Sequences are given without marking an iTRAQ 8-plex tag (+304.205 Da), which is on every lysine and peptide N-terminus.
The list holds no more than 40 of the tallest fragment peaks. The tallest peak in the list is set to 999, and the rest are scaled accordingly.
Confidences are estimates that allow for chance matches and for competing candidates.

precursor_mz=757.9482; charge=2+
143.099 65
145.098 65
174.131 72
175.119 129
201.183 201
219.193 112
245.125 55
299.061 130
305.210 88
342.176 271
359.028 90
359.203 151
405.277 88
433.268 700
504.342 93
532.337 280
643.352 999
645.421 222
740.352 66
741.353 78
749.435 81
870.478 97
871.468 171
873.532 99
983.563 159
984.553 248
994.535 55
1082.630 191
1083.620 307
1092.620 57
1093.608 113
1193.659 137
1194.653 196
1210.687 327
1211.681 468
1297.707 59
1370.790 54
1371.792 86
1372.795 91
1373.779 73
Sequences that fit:
1. QVLLNGVQPSR [confident, 99%]
Mods: only the fixed ones; Precursor mass error: -4.3 ppm; Explained intensity: 51%; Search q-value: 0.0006; From protein: Complement C3 (C3, Q2UVX4); Location: 304-314; Species: Bos taurus; Neutral mass: 1513.882 Da
Fragment matches:
y_1 175.12
y_3 359.20
y_6 643.35
y_8 870.48
y_9 983.56
y_10 1082.63
b_1 433.27
b_2 532.34
b_3 645.42
y_2-NH3 245.13
y_3-NH3 342.18
a_1 405.28
a_2 504.34
parent-NH3²⁺ 749.44
tag ion 305.21

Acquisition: In terms of species, the sample is from Bos taurus. Recorded for this sample: material: serum; extract: abundant protein depletion (ProteoMiner), tryptic peptides. The digest was prepared with trypsin. The spectra come from LTQ Orbitrap, and fragmentation was by HCD.